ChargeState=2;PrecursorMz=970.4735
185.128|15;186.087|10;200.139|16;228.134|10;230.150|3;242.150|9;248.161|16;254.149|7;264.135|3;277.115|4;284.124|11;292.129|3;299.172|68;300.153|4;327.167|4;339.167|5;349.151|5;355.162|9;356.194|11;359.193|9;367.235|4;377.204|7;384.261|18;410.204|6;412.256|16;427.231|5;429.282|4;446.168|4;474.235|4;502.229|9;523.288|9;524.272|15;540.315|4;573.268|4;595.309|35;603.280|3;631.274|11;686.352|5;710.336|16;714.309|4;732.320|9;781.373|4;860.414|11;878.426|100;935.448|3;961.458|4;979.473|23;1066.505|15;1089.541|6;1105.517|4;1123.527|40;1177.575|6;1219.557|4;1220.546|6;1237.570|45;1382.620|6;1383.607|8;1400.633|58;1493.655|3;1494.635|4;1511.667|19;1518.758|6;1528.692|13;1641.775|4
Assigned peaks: [(248.161, "y2"), (377.204, "y3"), (524.272, "y4"), (595.309, "y5"), (710.336, "y6"), (781.373, "y7"), (878.426, "y8"), (979.473, "y9"), (1066.505, "y10"), (1123.527, "y11"), (1237.570, "y12"), (1400.633, "y13"), (1528.692, "y14"), (1641.775, "y15"), (185.128, "b2"), (299.172, "b3"), (412.256, "b4"), (540.315, "b5"), (230.150, "y2-H2O"), (359.193, "y3-H2O"), (860.414, "y8-H2O"), (1105.517, "y11-H2O"), (1219.557, "y12-H2O"), (1220.546, "y12-NH3"), (1382.620, "y13-H2O"), (1383.607, "y13-NH3"), (1511.667, "y14-NH3"), (523.288, "b5-NH3"), (686.352, "b6-NH3"), (384.261, "a4"), (186.087, "AN internal"), (200.139, "NL-CO internal"), (228.134, "NL internal"), (242.150, "LQ internal"), (264.135, "QY-CO internal"), (284.124, "PAD internal"), (292.129, "QY internal"), (355.162, "PADA internal"), (356.194, "NLQ internal"), (427.231, "ANLQ internal"), (502.229, "PADAF internal"), (631.274, "PADAFE internal")]
Hits:
1. LANLQYNGSTPADAFETK: secure
PTMs: none; Chemical formula: C85H130N22O30; Theoretical neutral mass: 1938.9323 Da; Precursor error: +0.1 ppm; Intensity explained: 87%; Cleavages seen: 15 of 17; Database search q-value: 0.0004; Cleavage: one end was not made by the enzyme

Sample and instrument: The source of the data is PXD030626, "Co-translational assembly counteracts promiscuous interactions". The sample derives from Saccharomyces cerevisiae. Conditions of this sample: material: affinity pull-down eluate. Enzyme used for proteolysis: trypsin. The spectra were recorded on Orbitrap Fusion Lumos. Charge deconvolution was applied to those fragments whose charge was readable.